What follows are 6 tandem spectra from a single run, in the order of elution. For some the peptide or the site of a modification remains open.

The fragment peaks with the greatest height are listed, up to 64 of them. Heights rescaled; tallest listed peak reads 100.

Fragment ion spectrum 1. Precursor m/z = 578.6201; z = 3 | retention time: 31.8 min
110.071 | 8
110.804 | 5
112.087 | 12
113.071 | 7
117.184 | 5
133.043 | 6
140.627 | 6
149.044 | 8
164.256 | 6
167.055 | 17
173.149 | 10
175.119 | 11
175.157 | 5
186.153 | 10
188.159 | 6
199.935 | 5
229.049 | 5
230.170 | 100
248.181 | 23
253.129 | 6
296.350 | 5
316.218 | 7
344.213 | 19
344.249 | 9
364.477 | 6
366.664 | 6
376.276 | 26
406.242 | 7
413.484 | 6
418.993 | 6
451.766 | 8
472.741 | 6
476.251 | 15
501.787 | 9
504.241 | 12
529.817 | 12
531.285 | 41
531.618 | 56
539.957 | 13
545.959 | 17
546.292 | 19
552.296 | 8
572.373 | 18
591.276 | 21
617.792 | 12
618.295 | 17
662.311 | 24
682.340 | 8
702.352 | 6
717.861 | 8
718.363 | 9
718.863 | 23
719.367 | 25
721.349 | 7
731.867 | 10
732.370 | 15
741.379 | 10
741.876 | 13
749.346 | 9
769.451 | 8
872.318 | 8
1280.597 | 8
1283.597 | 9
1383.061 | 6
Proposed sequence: [+229.1629]-NC[+57.0215]SAST[+79.9663]SQGRK[+229.1629] (0.55); else [+229.1629]-NC[+57.0215]SASTS[+79.9663]QGRK[+229.1629] (0.40)
Localization is not certain.
Protein's organism: Homo sapiens
Labelled peaks (best match):
110.071 | 8 unassigned
110.804 | 5 unassigned
112.087 | 12 R-NH3 immonium
113.071 | 7 unassigned
117.184 | 5 unassigned
133.043 | 6 C(cam) immonium
140.627 | 6 unassigned
149.044 | 8 unassigned
164.256 | 6 unassigned
167.055 | 17 unassigned
173.149 | 10 unassigned
175.119 | 11 unassigned
175.157 | 5 unassigned
186.153 | 10 unassigned
188.159 | 6 unassigned
199.935 | 5 unassigned
229.049 | 5 unassigned
230.170 | 100 cleaved tag
248.181 | 23 unassigned
253.129 | 6 unassigned
296.350 | 5 unassigned
316.218 | 7 a1
344.213 | 19 b1
344.249 | 9 unassigned
364.477 | 6 unassigned
366.664 | 6 unassigned
376.276 | 26 y1
406.242 | 7 unassigned
413.484 | 6 unassigned
418.993 | 6 unassigned
451.766 | 8 unassigned
472.741 | 6 unassigned
476.251 | 15 a2
501.787 | 9 unassigned
504.241 | 12 b2
529.817 | 12 unassigned
531.285 | 41 unassigned
531.618 | 56 unassigned
539.957 | 13 unassigned
545.959 | 17 precursor-H3PO4(3+)
546.292 | 19 precursor-H3PO4(3+) iso1
552.296 | 8 unassigned
572.373 | 18 y3-NH3
591.276 | 21 b3
617.792 | 12 unassigned
618.295 | 17 unassigned
662.311 | 24 b4
682.340 | 8 unassigned
702.352 | 6 unassigned
717.861 | 8 unassigned
718.363 | 9 unassigned
718.863 | 23 unassigned
719.367 | 25 unassigned
721.349 | 7 a5
731.867 | 10 unassigned
732.370 | 15 unassigned
741.379 | 10 unassigned
741.876 | 13 unassigned
749.346 | 9 b5
769.451 | 8 unassigned
872.318 | 8 unassigned
1280.597 | 8 unassigned
1283.597 | 9 unassigned
1383.061 | 6 unassigned

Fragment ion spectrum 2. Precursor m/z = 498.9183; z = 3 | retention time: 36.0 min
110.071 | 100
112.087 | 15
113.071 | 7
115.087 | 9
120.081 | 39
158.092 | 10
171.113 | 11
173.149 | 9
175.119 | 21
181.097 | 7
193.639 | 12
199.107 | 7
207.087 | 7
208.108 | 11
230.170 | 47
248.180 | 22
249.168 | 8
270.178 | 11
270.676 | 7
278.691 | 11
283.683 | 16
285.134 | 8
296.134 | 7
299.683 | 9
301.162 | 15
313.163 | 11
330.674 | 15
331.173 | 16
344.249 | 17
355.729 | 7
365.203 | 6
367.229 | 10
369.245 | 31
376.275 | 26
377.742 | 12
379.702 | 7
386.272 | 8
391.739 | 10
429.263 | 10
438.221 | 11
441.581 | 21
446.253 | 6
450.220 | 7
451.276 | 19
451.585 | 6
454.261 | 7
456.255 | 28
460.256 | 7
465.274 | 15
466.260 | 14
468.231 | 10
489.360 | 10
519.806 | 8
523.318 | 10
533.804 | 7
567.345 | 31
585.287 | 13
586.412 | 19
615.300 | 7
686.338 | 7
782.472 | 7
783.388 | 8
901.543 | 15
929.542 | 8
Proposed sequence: [+229.1629]-RPTPTFHSS[+79.9663]R (0.75); else [+229.1629]-RPTPTFHS[+79.9663]SR (0.25)
Localization is not certain.
Protein's organism: Homo sapiens
Labelled peaks (best match):
110.071 | 100 H immonium
112.087 | 15 R-NH3 immonium
113.071 | 7 unassigned
115.087 | 9 unassigned
120.081 | 39 F immonium
158.092 | 10 y1-NH3
171.113 | 11 unassigned
173.149 | 9 unassigned
175.119 | 21 y1
181.097 | 7 unassigned
193.639 | 12 b1(2+)
199.107 | 7 unassigned
207.087 | 7 unassigned
208.108 | 11 unassigned
230.170 | 47 cleaved tag
248.180 | 22 unassigned
249.168 | 8 unassigned
270.178 | 11 unassigned
270.676 | 7 unassigned
278.691 | 11 unassigned
283.683 | 16 b3-H2O(2+)
285.134 | 8 unassigned
296.134 | 7 unassigned
299.683 | 9 unassigned
301.162 | 15 unassigned
313.163 | 11 unassigned
330.674 | 15 unassigned
331.173 | 16 y3-H3PO4
344.249 | 17 unassigned
355.729 | 7 unassigned
365.203 | 6 unassigned
367.229 | 10 unassigned
369.245 | 31 unassigned
376.275 | 26 unassigned
377.742 | 12 unassigned
379.702 | 7 unassigned
386.272 | 8 b1
391.739 | 10 b5(2+)
429.263 | 10 unassigned
438.221 | 11 unassigned
441.581 | 21 unassigned
446.253 | 6 unassigned
450.220 | 7 unassigned
451.276 | 19 unassigned
451.585 | 6 unassigned
454.261 | 7 unassigned
456.255 | 28 unassigned
460.256 | 7 unassigned
465.274 | 15 b6(2+)
466.260 | 14 precursor-H3PO4(3+)
468.231 | 10 y4-H3PO4
489.360 | 10 unassigned
519.806 | 8 unassigned
523.318 | 10 unassigned
533.804 | 7 b7(2+)
567.345 | 31 b3-NH3
585.287 | 13 unassigned
586.412 | 19 unassigned
615.300 | 7 y5-H3PO4
686.338 | 7 unassigned
782.472 | 7 b5
783.388 | 8 unassigned
901.543 | 15 a6
929.542 | 8 b6

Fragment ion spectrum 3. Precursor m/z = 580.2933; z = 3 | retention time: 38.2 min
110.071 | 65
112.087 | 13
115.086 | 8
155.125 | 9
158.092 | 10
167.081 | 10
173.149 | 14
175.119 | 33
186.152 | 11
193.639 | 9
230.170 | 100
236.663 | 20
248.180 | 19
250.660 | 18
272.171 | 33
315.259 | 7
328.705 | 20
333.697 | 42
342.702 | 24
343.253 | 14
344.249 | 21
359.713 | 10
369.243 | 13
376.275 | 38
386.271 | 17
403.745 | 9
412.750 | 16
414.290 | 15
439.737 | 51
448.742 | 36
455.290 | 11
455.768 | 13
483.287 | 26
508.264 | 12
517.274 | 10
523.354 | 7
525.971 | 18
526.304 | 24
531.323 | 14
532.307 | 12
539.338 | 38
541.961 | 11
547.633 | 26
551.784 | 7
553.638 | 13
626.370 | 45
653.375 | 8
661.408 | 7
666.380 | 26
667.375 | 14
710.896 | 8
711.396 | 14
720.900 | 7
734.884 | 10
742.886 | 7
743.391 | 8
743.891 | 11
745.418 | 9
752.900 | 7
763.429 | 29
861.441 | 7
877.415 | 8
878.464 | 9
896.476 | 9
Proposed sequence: [+229.1629]-RNPS[+79.9663]PDHSYK[+229.1629] (0.60); else [+229.1629]-RNPSPDHS[+79.9663]YK[+229.1629] (0.40)
Localization is not certain.
Protein's organism: Homo sapiens
Labelled peaks (best match):
110.071 | 65 H immonium
112.087 | 13 R-NH3 immonium
115.086 | 8 unassigned
155.125 | 9 unassigned
158.092 | 10 unassigned
167.081 | 10 unassigned
173.149 | 14 unassigned
175.119 | 33 unassigned
186.152 | 11 unassigned
193.639 | 9 b1(2+)
230.170 | 100 cleaved tag
236.663 | 20 unassigned
248.180 | 19 unassigned
250.660 | 18 b2(2+)
272.171 | 33 unassigned
315.259 | 7 unassigned
328.705 | 20 unassigned
333.697 | 42 b4-H3PO4(2+)
342.702 | 24 unassigned
343.253 | 14 unassigned
344.249 | 21 unassigned
359.713 | 10 unassigned
369.243 | 13 unassigned
376.275 | 38 y1
386.271 | 17 b1
403.745 | 9 unassigned
412.750 | 16 unassigned
414.290 | 15 unassigned
439.737 | 51 unassigned
448.742 | 36 unassigned
455.290 | 11 unassigned
455.768 | 13 unassigned
483.287 | 26 b2-NH3
508.264 | 12 b7-H3PO4(2+)
517.274 | 10 unassigned
523.354 | 7 unassigned
525.971 | 18 unassigned
526.304 | 24 unassigned
531.323 | 14 unassigned
532.307 | 12 unassigned
539.338 | 38 y2
541.961 | 11 unassigned
547.633 | 26 precursor-H3PO4(3+)
551.784 | 7 b8-H3PO4(2+)
553.638 | 13 unassigned
626.370 | 45 y3
653.375 | 8 unassigned
661.408 | 7 unassigned
666.380 | 26 unassigned
667.375 | 14 unassigned
710.896 | 8 unassigned
711.396 | 14 unassigned
720.900 | 7 unassigned
734.884 | 10 unassigned
742.886 | 7 unassigned
743.391 | 8 unassigned
743.891 | 11 unassigned
745.418 | 9 y4-H2O
752.900 | 7 unassigned
763.429 | 29 y4
861.441 | 7 unassigned
877.415 | 8 unassigned
878.464 | 9 y5
896.476 | 9 unassigned

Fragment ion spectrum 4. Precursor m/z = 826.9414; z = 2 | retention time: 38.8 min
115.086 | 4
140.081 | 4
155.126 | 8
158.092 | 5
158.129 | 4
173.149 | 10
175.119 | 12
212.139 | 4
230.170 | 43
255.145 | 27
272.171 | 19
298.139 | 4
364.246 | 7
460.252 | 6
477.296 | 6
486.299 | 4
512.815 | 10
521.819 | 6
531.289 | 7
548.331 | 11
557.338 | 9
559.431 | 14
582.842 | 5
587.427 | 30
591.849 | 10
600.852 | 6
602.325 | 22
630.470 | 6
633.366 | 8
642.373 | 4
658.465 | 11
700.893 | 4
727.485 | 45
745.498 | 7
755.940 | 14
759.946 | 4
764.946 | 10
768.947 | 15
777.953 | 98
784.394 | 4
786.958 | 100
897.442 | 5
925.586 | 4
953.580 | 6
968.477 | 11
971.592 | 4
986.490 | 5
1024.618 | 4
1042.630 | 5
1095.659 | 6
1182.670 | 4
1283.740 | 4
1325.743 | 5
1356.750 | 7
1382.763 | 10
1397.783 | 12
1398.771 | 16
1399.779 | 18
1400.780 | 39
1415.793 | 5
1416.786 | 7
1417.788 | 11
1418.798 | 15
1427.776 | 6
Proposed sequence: [+229.1629]-K[+229.1629]AS[+79.9663]PEAASTPR (0.99)
Bonds covered: 7 of 10; Protein's organism: Homo sapiens
Labelled peaks:
115.086 | 4 unassigned
140.081 | 4 unassigned
155.126 | 8 unassigned
158.092 | 5 y1-NH3
158.129 | 4 unassigned
173.149 | 10 unassigned
175.119 | 12 y1
212.139 | 4 unassigned
230.170 | 43 cleaved tag
255.145 | 27 y2-NH3
272.171 | 19 y2
298.139 | 4 internal-PEA
364.246 | 7 unassigned
460.252 | 6 y4
477.296 | 6 b5-H3PO4(2+)
486.299 | 4 unassigned
512.815 | 10 b6-H3PO4(2+)
521.819 | 6 unassigned
531.289 | 7 y5
548.331 | 11 b7-H3PO4(2+)
557.338 | 9 unassigned
559.431 | 14 a1
582.842 | 5 unassigned
587.427 | 30 b1
591.849 | 10 b8-H3PO4(2+)
600.852 | 6 unassigned
602.325 | 22 y6
630.470 | 6 a2
633.366 | 8 unassigned
642.373 | 4 b9-H3PO4(2+)
658.465 | 11 b2
700.893 | 4 unassigned
727.485 | 45 b3-H3PO4
745.498 | 7 unassigned
755.940 | 14 unassigned
759.946 | 4 unassigned
764.946 | 10 unassigned
768.947 | 15 unassigned
777.953 | 98 precursor-H3PO4(2+)
784.394 | 4 unassigned
786.958 | 100 unassigned
897.442 | 5 y9-H3PO4
925.586 | 4 unassigned
953.580 | 6 b5-H3PO4
968.477 | 11 y10-H3PO4
971.592 | 4 unassigned
986.490 | 5 unassigned
1024.618 | 4 b6-H3PO4
1042.630 | 5 unassigned
1095.659 | 6 b7-H3PO4
1182.670 | 4 unassigned
1283.740 | 4 b9-H3PO4
1325.743 | 5 unassigned
1356.750 | 7 unassigned
1382.763 | 10 unassigned
1397.783 | 12 unassigned
1398.771 | 16 unassigned
1399.779 | 18 unassigned
1400.780 | 39 unassigned
1415.793 | 5 unassigned
1416.786 | 7 unassigned
1417.788 | 11 unassigned
1418.798 | 15 unassigned
1427.776 | 6 unassigned

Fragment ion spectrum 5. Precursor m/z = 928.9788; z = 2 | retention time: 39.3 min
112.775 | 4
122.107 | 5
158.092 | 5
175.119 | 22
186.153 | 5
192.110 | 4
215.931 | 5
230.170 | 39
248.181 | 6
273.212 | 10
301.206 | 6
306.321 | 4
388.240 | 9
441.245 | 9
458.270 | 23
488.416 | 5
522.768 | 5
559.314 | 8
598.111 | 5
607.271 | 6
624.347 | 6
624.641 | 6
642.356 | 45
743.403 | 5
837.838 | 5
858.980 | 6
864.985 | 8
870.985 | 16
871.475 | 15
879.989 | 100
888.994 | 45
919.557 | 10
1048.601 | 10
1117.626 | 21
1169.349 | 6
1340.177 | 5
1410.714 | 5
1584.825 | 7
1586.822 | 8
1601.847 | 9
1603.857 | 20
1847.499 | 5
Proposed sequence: [+229.1629]-ASSSK[+229.1629]ES[+79.9663]PSPSVR (0.99)
Bonds covered: 7 of 12; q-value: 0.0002; Protein's organism: Homo sapiens
Labelled peaks:
112.775 | 4 unassigned
122.107 | 5 unassigned
158.092 | 5 y1-NH3
175.119 | 22 y1
186.153 | 5 unassigned
192.110 | 4 unassigned
215.931 | 5 unassigned
230.170 | 39 cleaved tag
248.181 | 6 unassigned
273.212 | 10 a1
301.206 | 6 b1
306.321 | 4 unassigned
388.240 | 9 b2
441.245 | 9 y4-NH3
458.270 | 23 y4
488.416 | 5 unassigned
522.768 | 5 unassigned
559.314 | 8 b7-H3PO4(2+)
598.111 | 5 unassigned
607.271 | 6 unassigned
624.347 | 6 y6-H2O
624.641 | 6 unassigned
642.356 | 45 y6
743.403 | 5 b11-H3PO4(2+)
837.838 | 5 unassigned
858.980 | 6 unassigned
864.985 | 8 unassigned
870.985 | 16 unassigned
871.475 | 15 unassigned
879.989 | 100 precursor-H3PO4(2+)
888.994 | 45 unassigned
919.557 | 10 b5
1048.601 | 10 b6
1117.626 | 21 b7-H3PO4
1169.349 | 6 unassigned
1340.177 | 5 unassigned
1410.714 | 5 unassigned
1584.825 | 7 unassigned
1586.822 | 8 unassigned
1601.847 | 9 unassigned
1603.857 | 20 unassigned
1847.499 | 5 unassigned

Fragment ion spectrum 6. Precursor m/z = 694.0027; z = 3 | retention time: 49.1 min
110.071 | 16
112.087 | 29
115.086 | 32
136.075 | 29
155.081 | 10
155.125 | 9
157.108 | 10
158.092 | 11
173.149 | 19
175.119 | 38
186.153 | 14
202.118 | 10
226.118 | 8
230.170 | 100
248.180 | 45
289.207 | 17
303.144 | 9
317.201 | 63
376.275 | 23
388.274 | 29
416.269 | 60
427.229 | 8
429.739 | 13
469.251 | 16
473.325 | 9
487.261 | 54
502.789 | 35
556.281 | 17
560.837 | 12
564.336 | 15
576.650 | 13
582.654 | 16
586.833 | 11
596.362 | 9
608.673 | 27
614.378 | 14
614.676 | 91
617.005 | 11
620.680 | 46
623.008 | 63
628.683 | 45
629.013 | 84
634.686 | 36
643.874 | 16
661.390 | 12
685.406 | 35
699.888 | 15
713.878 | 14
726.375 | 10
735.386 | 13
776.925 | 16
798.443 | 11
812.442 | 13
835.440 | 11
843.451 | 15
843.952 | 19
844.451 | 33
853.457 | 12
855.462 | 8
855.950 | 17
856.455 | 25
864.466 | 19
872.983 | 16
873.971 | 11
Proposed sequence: [+229.1629]-SVPTAYRVS[+79.9663]RS[+79.9663]PGASR (0.85); else [+229.1629]-SVPTAY[+79.9663]RVSRS[+79.9663]PGASR (0.10)
Localization is not certain.
Bonds covered: 7 of 15; Protein's organism: Homo sapiens
Labelled peaks (best match):
110.071 | 16 unassigned
112.087 | 29 R-NH3 immonium
115.086 | 32 unassigned
136.075 | 29 Y immonium
155.081 | 10 unassigned
155.125 | 9 unassigned
157.108 | 10 y1-H2O
158.092 | 11 y1-NH3
173.149 | 19 unassigned
175.119 | 38 y1
186.153 | 14 unassigned
202.118 | 10 unassigned
226.118 | 8 internal-PGA
230.170 | 100 cleaved tag
248.180 | 45 unassigned
289.207 | 17 a1
303.144 | 9 unassigned
317.201 | 63 b1
376.275 | 23 unassigned
388.274 | 29 a2
416.269 | 60 b2
427.229 | 8 unassigned
429.739 | 13 unassigned
469.251 | 16 y5-H2O
473.325 | 9 unassigned
487.261 | 54 y5
502.789 | 35 b7(2+)
556.281 | 17 y6-H3PO4
560.837 | 12 unassigned
564.336 | 15 unassigned
576.650 | 13 unassigned
582.654 | 16 unassigned
586.833 | 11 b9-H3PO4(2+)
596.362 | 9 b4-H2O
608.673 | 27 unassigned
614.378 | 14 unassigned
614.676 | 91 unassigned
617.005 | 11 unassigned
620.680 | 46 unassigned
623.008 | 63 unassigned
628.683 | 45 unassigned
629.013 | 84 unassigned
634.686 | 36 unassigned
643.874 | 16 unassigned
661.390 | 12 unassigned
685.406 | 35 b5
699.888 | 15 unassigned
713.878 | 14 b10(2+)
726.375 | 10 unassigned
735.386 | 13 unassigned
776.925 | 16 unassigned
798.443 | 11 unassigned
812.442 | 13 unassigned
835.440 | 11 unassigned
843.451 | 15 unassigned
843.952 | 19 unassigned
844.451 | 33 unassigned
853.457 | 12 unassigned
855.462 | 8 unassigned
855.950 | 17 unassigned
856.455 | 25 unassigned
864.466 | 19 unassigned
872.983 | 16 unassigned
873.971 | 11 unassigned

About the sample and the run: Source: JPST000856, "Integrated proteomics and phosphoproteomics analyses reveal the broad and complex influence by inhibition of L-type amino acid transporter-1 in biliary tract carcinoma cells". Source organism: Homo sapiens. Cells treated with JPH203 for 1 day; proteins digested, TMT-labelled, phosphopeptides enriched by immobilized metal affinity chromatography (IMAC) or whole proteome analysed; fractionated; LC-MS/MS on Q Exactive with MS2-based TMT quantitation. Conditions of this sample: strain: HuCCT1; material: biliary tract cancer cells; extract: IMAC phosphopeptide enrichment. Digest: trypsin. Note that the instrument was Q Exactive.